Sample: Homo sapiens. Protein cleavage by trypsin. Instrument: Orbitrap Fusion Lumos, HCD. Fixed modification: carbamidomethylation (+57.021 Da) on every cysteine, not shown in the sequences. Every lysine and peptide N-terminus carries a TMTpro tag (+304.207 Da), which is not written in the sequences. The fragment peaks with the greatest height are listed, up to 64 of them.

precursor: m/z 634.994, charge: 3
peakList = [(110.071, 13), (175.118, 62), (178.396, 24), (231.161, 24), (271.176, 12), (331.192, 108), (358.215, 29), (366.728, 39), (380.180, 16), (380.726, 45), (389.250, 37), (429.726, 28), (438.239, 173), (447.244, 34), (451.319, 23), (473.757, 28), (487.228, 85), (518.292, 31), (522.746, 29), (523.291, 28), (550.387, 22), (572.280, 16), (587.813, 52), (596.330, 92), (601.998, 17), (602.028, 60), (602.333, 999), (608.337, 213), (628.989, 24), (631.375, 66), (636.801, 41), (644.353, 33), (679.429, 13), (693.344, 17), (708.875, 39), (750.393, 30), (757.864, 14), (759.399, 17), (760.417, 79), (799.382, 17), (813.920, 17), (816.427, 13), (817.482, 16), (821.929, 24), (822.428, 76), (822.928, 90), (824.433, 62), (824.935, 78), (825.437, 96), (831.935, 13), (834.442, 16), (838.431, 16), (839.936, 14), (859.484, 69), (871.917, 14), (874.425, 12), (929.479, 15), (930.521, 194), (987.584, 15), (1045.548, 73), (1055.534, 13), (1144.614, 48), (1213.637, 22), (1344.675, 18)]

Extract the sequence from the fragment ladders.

In neutral form, the 3+ precursor at m/z 634.994 has a mass of 1901.960 Da.

The y ladder begins at 19.018 (water plus a proton) and is read from the C-terminus:
y1 175.118: +156.100 = R
y3 389.250: +214.132 = a gap that fits L/I + T (order open)
y4 518.292: +129.042 = E
y5 631.375: +113.083 = L/I
y6 760.417: +129.042 = E
y7 859.484: +99.067 = V
y8 930.521: +71.037 = A
y9 1045.548: +115.027 = D
y10 1144.614: +99.066 = V
MH+ minus the last y ion: 758.35 = a gap (residues unknown)

Combined: (758.35 Da)VDAVELE(214.132 Da)R. These steps give only the mass of each gap. Leu and Ile weigh the same, so both are written L.

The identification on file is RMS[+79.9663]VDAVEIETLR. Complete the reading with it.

[+304.2071]-RMS[+79.9663] weighs 758.347, for the gap of 758.35.
TL weighs 214.132, for the gap of 214.132.
Calculated mass 1901.961 Da; observed 1901.960 Da.

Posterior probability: 99%
Interpreted peaks: {"y1": 175.12, "y3": 389.25, "y4": 518.29, "y5": 631.38, "y6": 760.42, "y7": 859.48, "y8": 930.52, "y9": 1045.55, "y10": 1144.61, "b1^2+": 231.16, "b3^2+": 380.18, "b5^2+": 487.23, "b6^2+": 522.75, "b7^2+": 572.28, "b8^2+": 636.80, "b9^2+": 693.34, "b10^2+": 757.86, "y2-NH3": 271.18, "y11-H3PO4": 1213.64, "y12-H3PO4": 1344.68, "b3-H3PO4^2+": 331.19, "b4-H3PO4^2+": 380.73, "b5-H3PO4^2+": 438.24, "b6-H3PO4^2+": 473.76, "b7-H3PO4^2+": 523.29, "b8-H3PO4^2+": 587.81, "b9-H3PO4^2+": 644.35, "b10-H3PO4^2+": 708.88, "b11-H3PO4^2+": 759.40, "b11-H2O^2+": 799.38, "precursor-H3PO4^3+": 602.33, "precursor-H2O^3+": 628.99}